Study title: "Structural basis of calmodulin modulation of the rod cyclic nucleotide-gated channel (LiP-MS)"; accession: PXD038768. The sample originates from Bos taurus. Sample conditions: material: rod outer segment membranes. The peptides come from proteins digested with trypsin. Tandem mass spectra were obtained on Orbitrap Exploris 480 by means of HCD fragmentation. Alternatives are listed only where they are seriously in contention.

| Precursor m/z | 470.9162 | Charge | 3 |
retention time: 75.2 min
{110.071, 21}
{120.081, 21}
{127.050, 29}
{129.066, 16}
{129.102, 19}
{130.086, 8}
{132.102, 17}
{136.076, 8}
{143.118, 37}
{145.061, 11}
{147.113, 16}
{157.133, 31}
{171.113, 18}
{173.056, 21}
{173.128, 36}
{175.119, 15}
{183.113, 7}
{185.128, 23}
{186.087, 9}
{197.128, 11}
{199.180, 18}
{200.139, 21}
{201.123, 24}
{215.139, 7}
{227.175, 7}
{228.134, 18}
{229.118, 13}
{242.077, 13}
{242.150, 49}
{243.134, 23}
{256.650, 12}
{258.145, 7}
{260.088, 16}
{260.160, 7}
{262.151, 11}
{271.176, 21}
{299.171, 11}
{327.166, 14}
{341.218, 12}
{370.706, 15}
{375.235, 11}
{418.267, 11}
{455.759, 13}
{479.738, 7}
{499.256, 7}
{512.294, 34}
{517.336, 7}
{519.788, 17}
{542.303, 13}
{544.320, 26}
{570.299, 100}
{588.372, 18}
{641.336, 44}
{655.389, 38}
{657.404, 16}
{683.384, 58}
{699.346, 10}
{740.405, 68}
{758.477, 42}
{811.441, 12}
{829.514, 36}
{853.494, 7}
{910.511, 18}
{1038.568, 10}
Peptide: GDSLGAGIVEHLSR (prob. 0.99)
Mods: none
Chemical formula: C59H99N19O21
Calculated mass: 1409.7263 Da
Precursor error: +0.3 ppm
Explained intensity: 34%
Bond coverage: 11 of 13
Protein match: Excitatory amino acid transporter 1 (SLC1A3, P46411)
Protein positions: 486-499
Protein's organism: Bos taurus
Neutral mass: 1409.727 Da
Cleavage: one end was not made by the enzyme
Assigned peaks:
- y6, 740.405
- int(LGA), 242.150
- y5, 641.336
- y4, 512.294
- H immonium, 110.071
- b2, 173.056
- y8, 910.511
- y10(2+), 519.788
- b3, 260.088
- y6(2+), 370.706
- y1, 175.119
- y8(2+), 455.759
- b3-18, 242.077
- int(AGIV), 341.218
- y4(2+), 256.650
- y2, 262.151
- int(LGAG), 299.171
- a2, 145.061
- y3, 375.235
- y10, 1038.568
- int(GAG), 186.087
- int(SLG), 258.145
- y7, 853.494